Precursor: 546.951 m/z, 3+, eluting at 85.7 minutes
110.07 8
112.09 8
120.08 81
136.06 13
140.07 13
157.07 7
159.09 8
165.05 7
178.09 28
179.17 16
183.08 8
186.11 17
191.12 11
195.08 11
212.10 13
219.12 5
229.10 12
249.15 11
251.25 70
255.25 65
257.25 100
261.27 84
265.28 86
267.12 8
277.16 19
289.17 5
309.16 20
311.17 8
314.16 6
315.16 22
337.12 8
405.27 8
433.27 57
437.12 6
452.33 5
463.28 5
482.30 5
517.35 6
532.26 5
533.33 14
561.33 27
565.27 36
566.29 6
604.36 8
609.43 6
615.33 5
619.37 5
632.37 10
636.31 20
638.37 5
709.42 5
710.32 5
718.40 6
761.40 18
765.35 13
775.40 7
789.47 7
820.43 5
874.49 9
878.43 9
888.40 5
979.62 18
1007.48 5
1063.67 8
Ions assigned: 120.08 (immonium F); 405.27 (a1+); 433.27 (b1+); 533.33 (a2+); 561.33 (b2+); 565.27 (y4+); 632.37 (b3+); 636.31 (y5+); 761.40 (b4+); 765.35 (y6+); 874.49 (b5+); 878.43 (y7+); 1007.48 (y8+)
Best match: [TMTpro]-QQAELEAFENR, secure, 99%
Modifications: a TMTpro tag on the N-terminus | Chemical formula: C64[13C]7H112N18[15N]2O24 | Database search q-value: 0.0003 | Observed mass: 1637.831 Da | Order taken from the database: F8-R11

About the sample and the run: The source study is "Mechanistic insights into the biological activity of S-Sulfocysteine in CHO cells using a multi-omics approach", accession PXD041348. Derived from Cricetulus griseus. Recorded for this sample: run type: fraction series; strain: CHO-K1 GS; material: cells; extract: tryptic peptides, high pH reversed-phase fraction; fraction: fraction 1. Peptides were produced with trypsin as the protease. Measured on timsTOF Pro.